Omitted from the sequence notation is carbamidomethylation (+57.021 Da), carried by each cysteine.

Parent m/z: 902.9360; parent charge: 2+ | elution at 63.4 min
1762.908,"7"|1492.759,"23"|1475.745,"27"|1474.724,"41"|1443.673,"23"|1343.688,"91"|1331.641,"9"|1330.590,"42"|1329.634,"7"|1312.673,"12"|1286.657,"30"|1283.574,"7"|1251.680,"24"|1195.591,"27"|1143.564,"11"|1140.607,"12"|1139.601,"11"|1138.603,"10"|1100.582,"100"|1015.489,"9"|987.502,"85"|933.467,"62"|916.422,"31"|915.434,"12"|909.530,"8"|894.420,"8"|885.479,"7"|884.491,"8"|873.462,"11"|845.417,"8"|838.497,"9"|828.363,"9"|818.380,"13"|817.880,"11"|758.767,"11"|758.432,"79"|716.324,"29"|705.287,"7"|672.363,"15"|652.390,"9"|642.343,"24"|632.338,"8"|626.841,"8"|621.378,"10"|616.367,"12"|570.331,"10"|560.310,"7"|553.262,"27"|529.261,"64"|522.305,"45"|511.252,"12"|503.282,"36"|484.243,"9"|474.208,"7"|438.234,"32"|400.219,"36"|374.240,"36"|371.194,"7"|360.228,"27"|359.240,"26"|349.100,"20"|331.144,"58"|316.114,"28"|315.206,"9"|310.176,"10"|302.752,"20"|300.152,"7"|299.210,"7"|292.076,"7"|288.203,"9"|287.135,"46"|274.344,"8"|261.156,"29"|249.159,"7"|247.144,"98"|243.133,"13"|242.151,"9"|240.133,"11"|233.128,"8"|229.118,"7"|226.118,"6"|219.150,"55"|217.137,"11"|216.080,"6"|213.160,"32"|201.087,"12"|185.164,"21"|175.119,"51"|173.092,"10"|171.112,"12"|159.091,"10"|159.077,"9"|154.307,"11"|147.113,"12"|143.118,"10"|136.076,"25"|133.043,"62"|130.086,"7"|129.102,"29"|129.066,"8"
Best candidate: GLCMGWLNDHVYAIR
Estimated confidence: 0.99
Modifications: only the fixed ones
Molecular formula: C80H121N23O21S2
Theoretical neutral mass: 1803.8549 Da
Matched intensity: 37%
Backbone bonds with an ion: 13 of 14
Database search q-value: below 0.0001
Protein match: Serine/threonine-protein phosphatase PP2A 65 kDa regulatory subunit (Pp2A-29B, P36179)
Position in protein: 447-461
Organism: Drosophila melanogaster
Order taken from the database: G1-L2
Marked peaks: 133.043 C(cam) immonium, 136.076 Y immonium, 143.118 a2, 159.091 W immonium, 171.112 b2, 175.119 y1, 288.203 y2, 331.144 b3, 349.100 int. CMG, 359.240 y3, 522.305 y4, 621.378 y5, 705.287 b6, 758.432 y6, 817.880 y13^2, 818.380 b7, 873.462 y7, 894.420 precursor-NH3^2, 987.502 y8, 1100.582 y9, 1283.574 b11, 1286.657 y10, 1343.688 y11, 1474.724 y12

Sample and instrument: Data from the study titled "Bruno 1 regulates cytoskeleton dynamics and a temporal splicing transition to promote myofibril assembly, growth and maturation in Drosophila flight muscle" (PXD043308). The sample derives from Drosophila melanogaster. Experimental condition: material: flight muscle. enzyme=trypsin. Note that the data were acquired on Q Exactive HF with HCD fragmentation.